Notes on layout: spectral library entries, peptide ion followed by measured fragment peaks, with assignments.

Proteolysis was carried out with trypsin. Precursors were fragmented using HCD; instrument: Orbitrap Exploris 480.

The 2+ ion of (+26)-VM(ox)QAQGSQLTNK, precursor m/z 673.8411
101.071 [7.1] <immonium Q>
110.071 [6.0]
129.102 [31.9] <y1-H2O>
130.086 [7.7] <y1-NH3>
133.043 [5.4]
136.076 [8.1]
147.113 [23.1] <y1>
166.086 [87.8]
175.119 [6.2]
181.134 [18.4]
186.124 [8.3]
204.134 [78.6]
209.128 [5.6] <b2-CH4SO>
216.098 [5.1]
230.085 [18.2]
235.144 [11.0]
244.129 [5.1] <y2-NH3>
245.077 [26.7]
261.156 [18.7] <y2>
263.139 [5.9]
273.127 [54.0] <b2>
290.153 [9.0]
294.181 [4.8]
312.156 [7.3]
317.218 [56.4]
330.111 [8.3]
330.166 [5.7]
337.187 [9.2] <b3-CH4SO>
340.151 [12.5]
358.161 [100.0]
362.203 [23.3] <y3>
365.182 [6.1]
401.185 [40.7] <b3>
408.224 [5.8] <b4-CH4SO>
415.183 [6.7]
425.239 [5.9]
430.302 [55.2]
443.250 [11.0]
453.234 [5.8]
457.716 [6.0]
471.245 [15.3]
472.222 [23.4] <b4>
475.287 [12.4] <y4>
499.792 [8.8]
500.275 [7.0]
520.277 [10.7]
528.266 [9.4]
545.329 [10.6]
600.280 [8.8] <b5>
633.329 [9.7]
641.841 [32.1] <precursor-CH4SO²⁺>
649.318 [5.6]
656.362 [75.7]
665.330 [9.8] <precursor-NH3²⁺>
688.361 [6.0]
690.379 [7.7] <y6>
747.400 [32.2] <y7>
858.432 [17.4] <y8-NH3>
875.458 [19.9] <y8>
946.495 [41.7] <y9>
1040.507 [5.2]
1056.546 [6.8] <y10-H2O>
1057.529 [33.5] <y10-NH3>
1074.553 [42.0] <y10>
ID confidence: high, 90%

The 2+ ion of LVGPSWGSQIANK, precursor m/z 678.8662
110.071 [24.9]
120.081 [55.6]
127.087 [36.7] <int. GP-CO>
129.102 [27.0] <y1-H2O>
136.076 [19.1]
147.113 [19.3] <y1>
155.082 [30.9] <int. GP>
157.134 [11.5]
159.092 [14.9] <immonium W>
175.119 [24.4]
185.092 [10.6] <int. PS>
185.165 [100.0] <a2>
191.085 [24.5]
193.097 [14.1]
207.113 [43.0]
213.160 [32.5] <b2>
219.080 [20.5]
219.113 [13.0]
223.107 [9.0]
235.108 [30.9]
242.114 [23.7] <int. GPS>
256.093 [15.7]
261.156 [21.5] <y2>
270.181 [11.4] <b3>
274.103 [9.5]
332.193 [30.0] <y3>
348.122 [15.8]
382.176 [15.5]
382.223 [9.1]
400.198 [13.5]
410.182 [9.2]
445.277 [10.0] <y4>
544.280 [57.5] <y10²⁺>
545.320 [18.4]
563.787 [9.9] <y11-H2O²⁺>
572.791 [54.4] <y11²⁺>
615.358 [18.5]
619.315 [8.8]
622.327 [11.6] <y12²⁺>
627.316 [11.7]
628.323 [18.7]
646.351 [10.6]
657.670 [9.9]
660.369 [19.9] <y6>
673.379 [27.7]
717.389 [91.9] <y7>
737.378 [8.7]
761.361 [30.6]
775.388 [35.2]
787.900 [11.7]
832.453 [12.2]
844.444 [12.3]
887.475 [14.8]
903.468 [50.0] <y8>
904.431 [33.8]
908.963 [8.8]
975.467 [38.8]
990.501 [43.5] <y9>
1017.533 [23.8]
1087.555 [20.3] <y10>
1118.582 [26.9]
1122.537 [22.4]
1144.574 [90.0] <y11>
1255.642 [8.8]
ID confidence: very high, 99%

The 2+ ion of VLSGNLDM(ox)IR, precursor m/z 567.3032
102.055 [2.5]
102.383 [4.5]
110.071 [4.1]
120.081 [5.2]
129.102 [4.6]
136.076 [7.7]
143.118 [2.7]
145.061 [3.0] <int. SG>
147.113 [3.3]
155.081 [2.1]
157.134 [2.8]
159.092 [33.5]
171.113 [3.4]
173.128 [4.2] <int. LS-CO>
175.119 [11.2] <y1>
185.165 [97.4] <a2>
187.086 [2.3]
199.181 [5.6]
200.103 [4.8]
200.139 [2.2]
201.123 [6.3] <int. LS>
213.160 [36.9] <b2>
215.139 [2.3]
230.129 [2.2]
258.124 [5.8]
259.104 [5.5] <int. SGN>
287.143 [2.1]
288.203 [4.2] <y2>
300.192 [3.8] <b3>
351.134 [12.9]
358.188 [13.5]
368.160 [9.9]
371.240 [3.8] <y3-CH4SO>
386.182 [8.8]
435.238 [7.7] <y3>
452.222 [2.0] <y8-H2O²⁺>
452.714 [3.0] <y8-NH3²⁺>
454.227 [2.5] <b5-NH3>
461.226 [2.7] <y8²⁺>
486.268 [5.8] <y4-CH4SO>
508.763 [3.0] <y9-H2O²⁺>
517.767 [2.5] <y9²⁺>
550.266 [19.8] <y4>
558.303 [4.6] <precursor-H2O²⁺>
599.350 [3.7] <y5-CH4SO>
651.319 [4.4]
653.814 [2.0]
663.349 [12.8] <y5>
713.396 [3.1] <y6-CH4SO>
770.415 [10.7] <y7-CH4SO>
777.394 [8.1] <y6>
820.438 [2.2]
833.428 [3.4]
834.414 [23.4] <y7>
840.424 [2.6]
857.447 [69.8] <y8-CH4SO>
874.462 [3.7]
903.436 [3.3] <y8-H2O>
904.424 [4.8] <y8-NH3>
908.446 [6.9]
921.446 [100.0] <y8>
931.430 [4.3]
970.530 [4.7] <y9-CH4SO>
1034.530 [8.7] <y9>
ID confidence: very high, 99%